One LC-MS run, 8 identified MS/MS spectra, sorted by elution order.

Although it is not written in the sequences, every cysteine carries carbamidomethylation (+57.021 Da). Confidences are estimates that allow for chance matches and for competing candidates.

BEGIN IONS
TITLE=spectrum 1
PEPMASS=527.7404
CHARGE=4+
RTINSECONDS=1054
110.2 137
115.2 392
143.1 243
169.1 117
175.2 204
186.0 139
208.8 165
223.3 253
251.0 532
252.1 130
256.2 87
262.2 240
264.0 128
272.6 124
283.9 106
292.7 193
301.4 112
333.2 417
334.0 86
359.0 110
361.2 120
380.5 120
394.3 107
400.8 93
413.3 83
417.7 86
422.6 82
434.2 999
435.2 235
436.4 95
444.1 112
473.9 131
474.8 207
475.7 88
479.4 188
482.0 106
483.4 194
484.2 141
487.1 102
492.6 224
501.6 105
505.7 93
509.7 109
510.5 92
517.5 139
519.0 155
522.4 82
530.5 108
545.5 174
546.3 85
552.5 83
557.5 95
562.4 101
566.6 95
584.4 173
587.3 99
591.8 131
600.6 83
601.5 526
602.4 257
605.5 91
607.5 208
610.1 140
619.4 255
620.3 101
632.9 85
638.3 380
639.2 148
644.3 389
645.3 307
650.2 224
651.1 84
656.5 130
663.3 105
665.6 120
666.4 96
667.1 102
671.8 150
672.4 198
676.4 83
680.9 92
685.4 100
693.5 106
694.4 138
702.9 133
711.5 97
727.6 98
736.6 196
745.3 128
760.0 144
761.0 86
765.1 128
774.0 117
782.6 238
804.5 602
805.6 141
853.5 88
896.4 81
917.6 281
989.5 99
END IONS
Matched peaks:
| m/z | ion |
|---|---|
| 175.2 | y(1) +R |
| 262.2 | y(2) +S |
| 333.2 | y(3) +A |
| 434.2 | y(4) +T |
| 562.4 | y(5) +Q |
| 619.4 | y(6) +G |
| 804.5 | y(16) 2+ |
| 143.1 | b(2) +AA |
| 680.9 | b(14) 2+ |
| 745.3 | b(15) 2+ +E |
| 774.0 | b(16) 2+ +G |
| 115.2 | a(2) |
| 435.2 | y(4) isotope |
| 620.3 | y(6) isotope |
Rank 1: AAQDDAAHLHADGSEGQTASR - strong, 90%
Elemental formula: C83H130N30O35 | Mass error: +0.5 ppm | Bond coverage: 9 of 20

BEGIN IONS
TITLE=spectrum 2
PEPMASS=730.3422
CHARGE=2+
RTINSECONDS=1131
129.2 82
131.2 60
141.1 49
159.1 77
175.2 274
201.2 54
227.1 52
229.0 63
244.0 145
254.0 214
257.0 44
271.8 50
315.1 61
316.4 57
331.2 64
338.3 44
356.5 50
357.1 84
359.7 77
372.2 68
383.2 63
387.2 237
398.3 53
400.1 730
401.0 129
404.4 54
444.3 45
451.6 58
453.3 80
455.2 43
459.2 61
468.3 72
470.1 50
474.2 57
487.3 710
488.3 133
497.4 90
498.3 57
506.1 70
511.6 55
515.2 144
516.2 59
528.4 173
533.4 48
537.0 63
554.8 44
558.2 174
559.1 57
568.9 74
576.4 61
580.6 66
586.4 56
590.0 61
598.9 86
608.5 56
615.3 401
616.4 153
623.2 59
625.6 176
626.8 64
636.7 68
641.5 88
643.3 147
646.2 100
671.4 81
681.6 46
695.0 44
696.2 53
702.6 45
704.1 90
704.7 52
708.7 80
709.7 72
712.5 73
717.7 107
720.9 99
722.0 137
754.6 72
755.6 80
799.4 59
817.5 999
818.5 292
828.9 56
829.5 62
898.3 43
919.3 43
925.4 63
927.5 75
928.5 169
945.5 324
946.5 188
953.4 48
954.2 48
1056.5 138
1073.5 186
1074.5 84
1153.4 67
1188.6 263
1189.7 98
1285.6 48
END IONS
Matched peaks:
| m/z | ion |
|---|---|
| 175.2 | y(1) +R |
| 400.1 | y(3) +PQ |
| 487.3 | y(4) +S |
| 558.2 | y(5) +A |
| 615.3 | y(6) +G |
| 817.5 | y(8) +SD |
| 945.5 | y(9) +Q |
| 1073.5 | y(10) +Q |
| 1188.6 | y(11) +D |
| 159.1 | b(2) +AS |
| 387.2 | b(4) +LD |
| 515.2 | b(5) +Q |
| 643.3 | b(6) +Q |
| 1285.6 | b(13) |
| 383.2 | y(3)-NH3 |
| 799.4 | y(8)-H2O |
| 928.5 | y(9)-NH3 |
| 1056.5 | y(10)-NH3 |
| 528.4 | y(10)-H2O 2+ |
| 141.1 | b(2)-H2O |
| 497.4 | b(5)-H2O |
| 401.0 | y(3) isotope |
| 488.3 | y(4) isotope |
| 516.2 | b(5) isotope |
| 559.1 | y(5) isotope |
| 616.4 | y(6) isotope |
| 818.5 | y(8) isotope |
| 946.5 | y(9) isotope |
| 1074.5 | y(10) isotope |
| 1189.7 | y(11) isotope |
Rank 1: ASLDQQSDGASPQR - very strong, 99%
Elemental formula: C57H94N20O25 | Mass error: -0.0 ppm | Bond coverage: 10 of 13 | Species: Methylorubrum extorquens

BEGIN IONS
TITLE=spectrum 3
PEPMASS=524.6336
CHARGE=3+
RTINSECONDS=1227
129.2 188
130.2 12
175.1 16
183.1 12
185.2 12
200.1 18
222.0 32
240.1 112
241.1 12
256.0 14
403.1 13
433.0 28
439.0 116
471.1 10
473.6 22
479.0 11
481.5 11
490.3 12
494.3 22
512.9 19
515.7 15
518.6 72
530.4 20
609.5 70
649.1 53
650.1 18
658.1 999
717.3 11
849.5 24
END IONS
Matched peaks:
| m/z | ion |
|---|---|
| 473.6 | y(8) 2+ |
| 658.1 | y(12) 2+ |
| 439.0 | y(12) 3+ |
| 649.1 | y(12)-H2O 2+ |
| 240.1 | b(2)-H2O |
| 518.6 | parent-H2O 3+ |
Rank 1: EKPGTIVISTSQRR - strong, 90%
Elemental formula: C66H118N22O22 | Mass error: -0.1 ppm | Bond coverage: 2 of 13

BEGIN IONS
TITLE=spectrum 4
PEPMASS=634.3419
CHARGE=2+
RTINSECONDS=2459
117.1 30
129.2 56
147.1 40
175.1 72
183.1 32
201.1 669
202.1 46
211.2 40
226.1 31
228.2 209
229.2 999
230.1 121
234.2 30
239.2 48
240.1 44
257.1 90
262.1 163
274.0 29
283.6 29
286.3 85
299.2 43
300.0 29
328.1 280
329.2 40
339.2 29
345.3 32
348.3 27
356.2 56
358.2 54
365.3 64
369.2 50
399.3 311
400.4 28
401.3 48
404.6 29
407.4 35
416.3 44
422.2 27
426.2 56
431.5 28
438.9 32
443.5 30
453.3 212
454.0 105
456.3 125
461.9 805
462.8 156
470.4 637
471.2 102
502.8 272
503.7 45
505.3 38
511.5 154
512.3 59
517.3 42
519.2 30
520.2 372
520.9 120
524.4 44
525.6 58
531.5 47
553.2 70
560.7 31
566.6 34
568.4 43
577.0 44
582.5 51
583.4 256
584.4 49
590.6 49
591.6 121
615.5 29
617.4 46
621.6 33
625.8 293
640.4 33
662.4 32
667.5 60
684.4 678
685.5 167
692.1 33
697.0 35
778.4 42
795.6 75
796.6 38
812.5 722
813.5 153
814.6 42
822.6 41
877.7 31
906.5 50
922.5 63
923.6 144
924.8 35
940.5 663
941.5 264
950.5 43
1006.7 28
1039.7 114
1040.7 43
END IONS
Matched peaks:
| m/z | ion |
|---|---|
| 175.1 | y(1) +R |
| 262.1 | y(2) +S |
| 399.3 | y(3) +H |
| 470.4 | y(4) +A |
| 583.4 | y(5) +L |
| 684.4 | y(6) +T |
| 812.5 | y(7) +Q |
| 940.5 | y(8) +Q |
| 1039.7 | y(9) +V |
| 520.2 | y(9) 2+ |
| 229.2 | b(2) +DL |
| 328.1 | b(3) +V |
| 456.3 | b(4) +Q |
| 453.3 | y(4)-NH3 |
| 923.6 | y(8)-NH3 |
| 461.9 | y(8)-H2O 2+ |
| 511.5 | y(9)-H2O 2+ |
| 211.2 | b(2)-H2O |
| 201.1 | a(2) |
| 400.4 | y(3) isotope |
| 471.2 | y(4) isotope |
| 813.5 | y(7) isotope |
| 924.8 | y(8)-NH3 isotope |
| 941.5 | y(8) isotope |
| 1040.7 | y(9) isotope |
Rank 1: DLVQQTLAHSR - very strong, 99%
Elemental formula: C53H90N18O18 | Mass error: +0.9 ppm | Bond coverage: 9 of 10 | Species: Methylorubrum extorquens

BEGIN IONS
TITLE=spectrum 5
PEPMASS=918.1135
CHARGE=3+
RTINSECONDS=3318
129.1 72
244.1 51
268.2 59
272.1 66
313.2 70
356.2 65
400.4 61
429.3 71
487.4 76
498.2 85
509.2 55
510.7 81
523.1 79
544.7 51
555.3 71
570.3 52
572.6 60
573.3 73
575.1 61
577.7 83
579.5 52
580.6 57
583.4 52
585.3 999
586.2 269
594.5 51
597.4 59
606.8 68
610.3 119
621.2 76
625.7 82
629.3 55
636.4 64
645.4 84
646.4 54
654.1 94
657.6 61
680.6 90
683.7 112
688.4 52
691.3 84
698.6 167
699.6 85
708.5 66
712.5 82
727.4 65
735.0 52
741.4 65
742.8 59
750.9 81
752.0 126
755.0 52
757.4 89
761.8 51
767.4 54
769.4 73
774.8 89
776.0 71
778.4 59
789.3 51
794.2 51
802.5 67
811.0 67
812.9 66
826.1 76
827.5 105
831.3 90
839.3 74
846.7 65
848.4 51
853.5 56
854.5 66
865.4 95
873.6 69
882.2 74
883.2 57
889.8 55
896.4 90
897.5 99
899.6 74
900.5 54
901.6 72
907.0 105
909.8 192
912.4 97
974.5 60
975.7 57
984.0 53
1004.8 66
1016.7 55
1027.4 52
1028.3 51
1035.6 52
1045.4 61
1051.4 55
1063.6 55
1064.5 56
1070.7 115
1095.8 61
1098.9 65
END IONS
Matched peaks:
| m/z | ion |
|---|---|
| 585.3 | y(5) |
| 698.6 | y(6) +L |
| 769.4 | y(7) +A |
| 897.5 | y(8) +Q |
| 683.7 | y(13) 2+ |
| 487.4 | b(5) |
| 645.4 | b(7) +GT |
| 1063.6 | b(11) |
| 912.4 | parent-H2O 3+ |
| 586.2 | y(5) isotope |
| 699.6 | y(6) isotope |
Rank 1: DGAKDGTMSEAPVAGPGSNIQALPPSER - very strong, 99%
Elemental formula: C114H186N34O43S | Mass error: +1.9 ppm | Bond coverage: 8 of 27

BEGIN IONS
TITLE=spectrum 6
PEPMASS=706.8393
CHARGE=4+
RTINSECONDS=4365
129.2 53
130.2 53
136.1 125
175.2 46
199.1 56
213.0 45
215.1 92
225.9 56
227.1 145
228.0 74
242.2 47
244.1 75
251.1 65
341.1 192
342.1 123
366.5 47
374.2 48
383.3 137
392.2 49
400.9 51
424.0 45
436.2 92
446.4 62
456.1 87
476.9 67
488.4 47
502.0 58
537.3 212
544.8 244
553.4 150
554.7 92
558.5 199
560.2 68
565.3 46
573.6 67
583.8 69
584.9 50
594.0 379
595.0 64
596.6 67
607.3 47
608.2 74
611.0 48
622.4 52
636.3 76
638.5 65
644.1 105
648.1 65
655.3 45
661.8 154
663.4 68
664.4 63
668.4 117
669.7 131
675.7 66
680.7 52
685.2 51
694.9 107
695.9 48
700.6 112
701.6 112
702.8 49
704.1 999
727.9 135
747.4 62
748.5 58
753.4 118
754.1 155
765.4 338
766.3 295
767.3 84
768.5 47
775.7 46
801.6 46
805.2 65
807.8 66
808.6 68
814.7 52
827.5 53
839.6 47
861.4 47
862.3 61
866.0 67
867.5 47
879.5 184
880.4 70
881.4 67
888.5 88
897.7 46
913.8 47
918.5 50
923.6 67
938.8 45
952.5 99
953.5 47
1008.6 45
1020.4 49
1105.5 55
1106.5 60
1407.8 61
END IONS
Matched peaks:
| m/z | ion |
|---|---|
| 175.2 | y(1) +R |
| 436.2 | y(4) +GGF |
| 537.3 | y(5) +T |
| 668.4 | y(6) +M |
| 765.4 | y(7) +P |
| 383.3 | y(7) 2+ |
| 879.5 | y(8) +N |
| 1008.6 | y(9) +E |
| 1105.5 | y(10) +P |
| 553.4 | y(10) 2+ |
| 251.1 | b(2) +IH |
| 952.5 | b(8) |
| 558.5 | b(9) 2+ +Y |
| 594.0 | b(10) 2+ +A |
| 704.1 | b(12) 2+ +YG |
| 753.4 | b(13) 2+ +V |
| 747.4 | y(7)-H2O |
| 861.4 | y(8)-H2O |
| 694.9 | b(12)-H2O 2+ |
| 136.1 | Y immonium |
| 880.4 | y(8) isotope |
| 953.5 | b(8) isotope |
Rank 1: IHFAHAQFYAYGVVDPENPMTGGFR - very strong, 99%
Elemental formula: C131H182N34O35S | Mass error: +1.9 ppm | Bond coverage: 14 of 24 | Species: Methylorubrum extorquens

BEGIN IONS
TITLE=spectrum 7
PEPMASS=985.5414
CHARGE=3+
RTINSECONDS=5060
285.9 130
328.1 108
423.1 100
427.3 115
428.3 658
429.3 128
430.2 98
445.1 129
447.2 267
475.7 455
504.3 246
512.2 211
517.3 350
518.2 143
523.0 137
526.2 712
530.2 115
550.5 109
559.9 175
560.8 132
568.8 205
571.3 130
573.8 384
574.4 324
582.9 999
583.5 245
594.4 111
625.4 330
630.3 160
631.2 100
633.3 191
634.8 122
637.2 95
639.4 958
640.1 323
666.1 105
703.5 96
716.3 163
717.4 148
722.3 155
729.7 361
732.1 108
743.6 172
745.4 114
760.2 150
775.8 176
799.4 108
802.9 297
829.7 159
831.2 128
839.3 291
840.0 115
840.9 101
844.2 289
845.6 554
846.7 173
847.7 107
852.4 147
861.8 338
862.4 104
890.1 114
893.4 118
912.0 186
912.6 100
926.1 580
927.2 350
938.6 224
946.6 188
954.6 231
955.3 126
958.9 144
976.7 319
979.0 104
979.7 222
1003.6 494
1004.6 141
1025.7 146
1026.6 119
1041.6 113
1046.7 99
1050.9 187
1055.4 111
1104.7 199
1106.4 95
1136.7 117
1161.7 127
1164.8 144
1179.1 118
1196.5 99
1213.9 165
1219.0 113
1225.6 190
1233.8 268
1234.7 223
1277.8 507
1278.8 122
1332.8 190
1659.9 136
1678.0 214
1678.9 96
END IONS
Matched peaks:
| m/z | ion |
|---|---|
| 633.3 | y(5) |
| 845.6 | y(7) +PD |
| 946.6 | y(8) +T |
| 1003.6 | y(9) +G |
| 1104.7 | y(10) +T |
| 1233.8 | y(11) +E |
| 1332.8 | y(12) +V |
| 1678.0 | y(15) +PTF |
| 428.3 | b(4) |
| 893.4 | b(9) |
| 475.7 | b(10) 2+ +G |
| 526.2 | b(11) 2+ +T |
| 1164.8 | b(12) +L |
| 582.9 | b(12) 2+ |
| 1277.8 | b(13) +L |
| 639.4 | b(13) 2+ |
| 861.8 | b(17) 2+ |
| 926.1 | b(18) 2+ +E |
| 976.7 | b(19) 2+ +T |
| 1161.7 | b(23) 2+ |
| 594.4 | b(6)-H2O |
| 729.7 | b(15)-H2O 2+ |
| 1046.7 | b(21)-H2O 2+ |
| 979.7 | parent-H2O 3+ |
| 429.3 | b(4) isotope |
| 846.7 | y(7) isotope |
| 1004.6 | y(9) isotope |
| 1234.7 | y(11) isotope |
| 1278.8 | b(13) isotope |
| 1678.9 | y(15) isotope |
Rank 1: RGTLIAGSHGTLLPTFVETGTPDLVFVR - strong, 90%
Elemental formula: C134H216N36O39 | Mass error: -0.1 ppm | Bond coverage: 13 of 27 | Species: Methylorubrum extorquens

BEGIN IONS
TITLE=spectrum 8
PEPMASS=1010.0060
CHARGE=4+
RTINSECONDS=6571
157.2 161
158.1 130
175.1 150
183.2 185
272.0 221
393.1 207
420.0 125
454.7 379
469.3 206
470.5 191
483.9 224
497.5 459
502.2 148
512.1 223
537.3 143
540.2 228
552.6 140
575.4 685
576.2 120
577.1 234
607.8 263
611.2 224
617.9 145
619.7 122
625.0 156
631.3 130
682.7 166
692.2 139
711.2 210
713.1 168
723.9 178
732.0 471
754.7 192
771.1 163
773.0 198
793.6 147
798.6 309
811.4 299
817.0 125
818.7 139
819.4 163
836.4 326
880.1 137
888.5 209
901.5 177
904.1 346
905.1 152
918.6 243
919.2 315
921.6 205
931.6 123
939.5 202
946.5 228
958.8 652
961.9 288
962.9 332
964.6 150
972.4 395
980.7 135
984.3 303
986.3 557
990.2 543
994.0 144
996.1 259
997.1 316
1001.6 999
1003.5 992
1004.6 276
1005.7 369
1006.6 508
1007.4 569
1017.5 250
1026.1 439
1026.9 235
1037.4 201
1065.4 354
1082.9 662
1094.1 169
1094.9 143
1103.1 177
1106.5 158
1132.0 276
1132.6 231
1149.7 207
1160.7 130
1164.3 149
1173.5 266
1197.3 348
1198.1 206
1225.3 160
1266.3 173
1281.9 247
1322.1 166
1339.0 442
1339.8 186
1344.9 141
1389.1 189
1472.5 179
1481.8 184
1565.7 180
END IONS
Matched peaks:
| m/z | ion |
|---|---|
| 175.1 | y(1) +R |
| 904.1 | y(15) 2+ |
| 1026.1 | y(17) 2+ +ED |
| 1082.9 | y(18) 2+ +L |
| 1132.0 | y(19) 2+ +V |
| 1281.9 | y(22) 2+ +GLE |
| 1339.0 | y(23) 2+ +N |
| 1006.6 | y(27) 3+ |
| 1565.7 | y(28) 2+ +I |
| 512.1 | b(4) |
| 611.2 | b(5) +V |
| 811.4 | b(7) +IS |
| 454.7 | b(8) 2+ +P |
| 1149.7 | b(11) +IGA |
| 575.4 | b(11) 2+ |
| 994.0 | b(19) 2+ |
| 1173.5 | b(22) 2+ +EDD |
| 1003.5 | b(9)-H2O |
| 1005.7 | parent-H2O 4+ |
| 1004.6 | b(9)-H2O isotope |
Rank 1: VCHDVISPIGAIVNGLEVLEDDDDPSMREFALELIR - very strong, 99%
Elemental formula: C175H282N46O59S2 | Mass error: +0.7 ppm | Bond coverage: 14 of 35 | Species: Methylorubrum extorquens

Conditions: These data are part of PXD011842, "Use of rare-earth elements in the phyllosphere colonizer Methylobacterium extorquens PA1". The sample was sourced from Methylorubrum extorquens PA1. Digestion: trypsin. Which instrument and fragmentation? Orbitrap Fusion and HCD. Fragment masses are of low resolution, good to about 0.5 m/z.